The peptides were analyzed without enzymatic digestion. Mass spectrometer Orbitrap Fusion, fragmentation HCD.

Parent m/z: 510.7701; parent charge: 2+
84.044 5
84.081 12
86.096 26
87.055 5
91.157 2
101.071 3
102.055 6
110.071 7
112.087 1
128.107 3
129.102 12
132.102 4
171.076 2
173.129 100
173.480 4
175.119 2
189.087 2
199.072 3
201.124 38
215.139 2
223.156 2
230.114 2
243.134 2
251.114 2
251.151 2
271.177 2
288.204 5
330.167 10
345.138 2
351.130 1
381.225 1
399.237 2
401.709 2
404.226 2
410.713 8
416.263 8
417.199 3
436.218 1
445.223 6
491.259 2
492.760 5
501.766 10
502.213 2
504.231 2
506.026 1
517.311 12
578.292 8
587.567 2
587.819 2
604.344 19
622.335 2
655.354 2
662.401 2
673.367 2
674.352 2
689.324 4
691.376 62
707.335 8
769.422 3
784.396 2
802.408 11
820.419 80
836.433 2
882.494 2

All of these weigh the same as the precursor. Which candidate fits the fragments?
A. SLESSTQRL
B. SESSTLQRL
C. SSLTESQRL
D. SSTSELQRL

SLESSTQRL, labeled A. Matches among the b and y ions: 13 for A, 4 for B, 4 for C and 4 for D.

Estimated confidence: very strong
Interpreted peaks: 84.044 = imm. E-H2O, 86.096 = imm. L/I, 101.071 = imm. Q, 102.055 = imm. E, 112.087 = imm. R-NH3, 132.102 = y1, 171.076 = int(ST-H2O), 173.129 = a2, 189.087 = int(ST), 201.124 = b2, 215.139 = int(LE-CO), 230.114 = int(TQ), 243.134 = int(LE), 271.177 = y2-NH3, 288.204 = y2, 330.167 = b3, 399.237 = y3-NH3, 401.709 = y7-H2O++, 410.713 = y7++, 416.263 = y3, 417.199 = b4, 436.218 = b8-H2O++, 445.223 = b8++, 501.766 = parent-H2O++, 504.231 = b5, 517.311 = y4, 604.344 = y5, 673.367 = y6-H2O, 674.352 = y6-NH3, 691.376 = y6, 802.408 = y7-H2O, 820.419 = y7